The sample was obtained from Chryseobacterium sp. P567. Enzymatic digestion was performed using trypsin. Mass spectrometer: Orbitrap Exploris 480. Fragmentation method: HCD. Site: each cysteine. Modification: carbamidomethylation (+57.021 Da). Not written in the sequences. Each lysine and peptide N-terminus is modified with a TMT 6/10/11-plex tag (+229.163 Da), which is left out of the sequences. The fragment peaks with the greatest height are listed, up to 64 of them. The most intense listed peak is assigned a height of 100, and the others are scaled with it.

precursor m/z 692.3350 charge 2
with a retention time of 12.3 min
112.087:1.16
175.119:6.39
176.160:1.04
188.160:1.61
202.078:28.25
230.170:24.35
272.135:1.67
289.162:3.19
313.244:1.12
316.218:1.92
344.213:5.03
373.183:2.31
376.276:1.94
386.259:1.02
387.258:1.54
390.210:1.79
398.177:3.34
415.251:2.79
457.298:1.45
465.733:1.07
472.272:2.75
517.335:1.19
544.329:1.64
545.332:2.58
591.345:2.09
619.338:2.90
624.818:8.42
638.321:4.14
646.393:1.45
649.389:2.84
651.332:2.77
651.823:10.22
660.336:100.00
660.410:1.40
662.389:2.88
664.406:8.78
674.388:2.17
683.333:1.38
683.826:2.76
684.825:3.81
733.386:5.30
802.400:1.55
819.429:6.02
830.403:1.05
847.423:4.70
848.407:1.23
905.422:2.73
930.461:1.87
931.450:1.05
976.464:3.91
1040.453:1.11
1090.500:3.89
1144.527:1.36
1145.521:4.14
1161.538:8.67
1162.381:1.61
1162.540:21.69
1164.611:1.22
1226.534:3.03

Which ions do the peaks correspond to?
y1 at 175.119, y2 at 289.162, y3 at 390.210, y9 at 1040.453, b1 at 344.213, b2 at 415.251, b3 at 472.272, b4 at 619.338, b5 at 733.386, b6 at 847.423, y2-NH3 at 272.135, y3-NH3 at 373.183, y7-CH4SO at 848.407, y8-CH4SO at 905.422, y9-CH4SO at 976.464, b6-NH3 at 830.403, b7-CH4SO at 930.461, a1 at 316.218, a2 at 387.258, a4 at 591.345, a6 at 819.429, precursor-CH4SO++ at 660.336, precursor-H2O++ at 683.333, precursor-NH3++ at 683.826, imm R-NH3 at 112.087, cleaved tag at 230.170

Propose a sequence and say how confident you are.
NAGFNNM[+15.9949]TNR (99%)

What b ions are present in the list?
b1, b2, b3, b4, b5 and b6.

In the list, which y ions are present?
y1, y2, y3 and y9.

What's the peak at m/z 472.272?
m/z 472.272 is b3: the first 3 residues (NAG), charge 1+.

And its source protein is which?
Efflux RND transporter permease subunit (EG352_15450, A0A4U8VSE3, Chryseobacterium indologenes), residues 518 to 527; it is shared, with other genes numbering 1.